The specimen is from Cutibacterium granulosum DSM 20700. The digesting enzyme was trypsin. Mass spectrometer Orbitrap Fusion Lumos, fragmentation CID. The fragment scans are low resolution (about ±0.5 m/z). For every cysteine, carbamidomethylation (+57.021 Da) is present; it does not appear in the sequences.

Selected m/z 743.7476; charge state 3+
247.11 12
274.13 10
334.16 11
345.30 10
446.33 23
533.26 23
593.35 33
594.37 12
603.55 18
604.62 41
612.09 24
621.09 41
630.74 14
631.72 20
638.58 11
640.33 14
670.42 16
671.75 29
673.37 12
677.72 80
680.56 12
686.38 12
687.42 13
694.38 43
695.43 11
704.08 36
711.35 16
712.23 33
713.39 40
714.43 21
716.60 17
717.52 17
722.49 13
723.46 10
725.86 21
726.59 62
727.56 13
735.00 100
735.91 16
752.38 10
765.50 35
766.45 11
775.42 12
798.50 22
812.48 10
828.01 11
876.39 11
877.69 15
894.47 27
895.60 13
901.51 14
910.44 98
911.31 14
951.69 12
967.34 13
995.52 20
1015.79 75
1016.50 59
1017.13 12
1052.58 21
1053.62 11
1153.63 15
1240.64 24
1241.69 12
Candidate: AKPNPTTKLPLQQVTSYQSK
Match probability: 90%
Could also be: none in contention
PTMs: none
Theoretical neutral mass: 2228.2165 Da
Bonds covered: 6 of 19
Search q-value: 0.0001
Neutral mass: 2228.221 Da
Residues whose order the peaks leave open: A1-K2, P5-L9, P10-Q13, T15-K20
What each peak is:
mz,ion
640.33,y11^2
677.72,y18^3
713.39,y6
714.43,y6 13C
812.48,y7
910.44,y16^2
951.69,b9
967.34,y17^2
1015.79,y18^2